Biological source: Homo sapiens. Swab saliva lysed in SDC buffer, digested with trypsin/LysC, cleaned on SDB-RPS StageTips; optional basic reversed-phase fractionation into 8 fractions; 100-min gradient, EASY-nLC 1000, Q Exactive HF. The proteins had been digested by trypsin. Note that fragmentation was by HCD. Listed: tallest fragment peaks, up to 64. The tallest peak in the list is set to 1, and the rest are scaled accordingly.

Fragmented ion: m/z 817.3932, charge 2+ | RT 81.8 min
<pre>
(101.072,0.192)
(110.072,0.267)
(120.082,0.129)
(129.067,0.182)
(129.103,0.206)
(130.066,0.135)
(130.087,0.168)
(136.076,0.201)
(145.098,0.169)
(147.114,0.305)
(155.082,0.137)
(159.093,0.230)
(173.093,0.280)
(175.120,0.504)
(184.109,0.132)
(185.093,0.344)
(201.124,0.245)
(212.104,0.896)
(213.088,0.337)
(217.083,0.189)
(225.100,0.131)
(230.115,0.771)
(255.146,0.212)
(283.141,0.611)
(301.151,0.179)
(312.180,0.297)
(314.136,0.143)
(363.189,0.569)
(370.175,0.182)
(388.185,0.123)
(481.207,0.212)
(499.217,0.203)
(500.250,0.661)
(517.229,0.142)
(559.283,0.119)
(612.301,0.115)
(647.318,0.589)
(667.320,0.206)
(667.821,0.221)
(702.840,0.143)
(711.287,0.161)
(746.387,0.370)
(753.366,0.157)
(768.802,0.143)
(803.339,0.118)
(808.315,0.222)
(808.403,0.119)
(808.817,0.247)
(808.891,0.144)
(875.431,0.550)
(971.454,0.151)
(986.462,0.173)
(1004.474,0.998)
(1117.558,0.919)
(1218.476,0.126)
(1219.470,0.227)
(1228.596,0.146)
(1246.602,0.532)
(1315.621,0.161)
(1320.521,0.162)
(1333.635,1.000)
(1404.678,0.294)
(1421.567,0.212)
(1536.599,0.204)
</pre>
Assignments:
y1 +K	147.114
y3 +SE	363.189
y4 +H	500.250
y5 +F	647.318
y6 +V	746.387
y7 +E	875.431
y8 +E	1004.474
y9 +L	1117.558
y9²⁺	559.283
y10 +Q(+0.98)	1246.602
y11 +S	1333.635
y11²⁺	667.320
y12 +A	1404.678
y12²⁺	702.840
y13²⁺ +T	753.366
b2 +GA	129.067
b3 +T	230.115
b4 +A	301.151
b5 +S	388.185
b6 +Q(+0.98)	517.229
y1-H2O	129.103
y1-NH3	130.087
y8-H2O	986.462
y10-H2O	1228.596
y11-H2O	1315.621
b3-H2O	212.104
b4-H2O	283.141
b5-H2O	370.175
b6-H2O	499.217
b7-H2O	612.301
a2	101.072
int. AT-CO	145.098
int. AT-H2O	155.082
int. AT	173.093
int. SQ(+0.98)	217.083
int. HS	225.100
imm(H)	110.072
imm(F)	120.082
y11²⁺+i	667.821
Candidate: GATASQ(+0.98)LEEVFHSEK
Match confidence: firm
Mods: deamidation on Q6
Elemental formula: C70H108N18O27
Calculated mass: 1632.7631 Da
Explained intensity: 72%
Cleavages seen: 12 of 14
From protein: Serpin B13 (SERPINB13, Q9UIV8)
Species: Homo sapiens
Observed mass: 1632.772 Da
Residues the ladder does not order: G1-A2, S13-E14